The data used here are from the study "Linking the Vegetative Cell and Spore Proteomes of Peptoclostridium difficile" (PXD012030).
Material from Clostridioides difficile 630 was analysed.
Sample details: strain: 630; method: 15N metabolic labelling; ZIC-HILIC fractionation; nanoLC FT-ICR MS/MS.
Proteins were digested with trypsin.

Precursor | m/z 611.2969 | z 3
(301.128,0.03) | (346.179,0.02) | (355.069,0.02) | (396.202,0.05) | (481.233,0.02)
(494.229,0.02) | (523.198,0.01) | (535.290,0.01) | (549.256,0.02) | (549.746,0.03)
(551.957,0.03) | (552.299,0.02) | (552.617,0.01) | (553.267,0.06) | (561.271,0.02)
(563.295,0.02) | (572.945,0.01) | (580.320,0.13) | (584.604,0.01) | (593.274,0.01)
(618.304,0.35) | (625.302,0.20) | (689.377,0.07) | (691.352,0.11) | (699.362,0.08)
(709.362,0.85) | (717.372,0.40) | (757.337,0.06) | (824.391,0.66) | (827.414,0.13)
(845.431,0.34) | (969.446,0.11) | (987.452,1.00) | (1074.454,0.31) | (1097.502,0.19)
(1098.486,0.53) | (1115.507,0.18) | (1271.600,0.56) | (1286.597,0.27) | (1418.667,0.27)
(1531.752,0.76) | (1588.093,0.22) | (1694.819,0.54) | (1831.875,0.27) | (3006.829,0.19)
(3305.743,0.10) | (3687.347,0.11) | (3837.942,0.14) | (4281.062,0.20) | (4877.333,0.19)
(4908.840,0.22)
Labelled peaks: 580.320: y4, 709.362: y5 +E, 824.391: y6 +D, 987.452: y7 +Y, 494.229: y7 2+, 1115.507: y8 +Q, 1271.600: y10 +GV, 1418.667: y11 +F, 1531.752: y12 +L, 1694.819: y13 +Y, 301.128: b2 +HY, 618.304: b5 +LFG, 717.372: b6 +V, 845.431: b7 +Q, 563.295: y4-NH3, 691.352: y5-H2O, 346.179: y5-H2O 2+, 969.446: y7-H2O, 1097.502: y8-H2O, 1098.486: y8-NH3, 549.256: y8-H2O 2+, 549.746: y8-NH3 2+, 396.202: b3-H2O, 699.362: b6-H2O, 827.414: b7-H2O, 689.377: a6, 1831.875: precursor
Possible identities:
* HYLFGVQYDEYNKR (0.99)
PTMs: none; Molecular formula: C85H118N22O24; Calculated mass: 1830.8689 Da; Matched intensity: 76%; Protein match: Transmembrane protein (CD630_35220, Q181C2); Precursor neutral mass: 1830.869 Da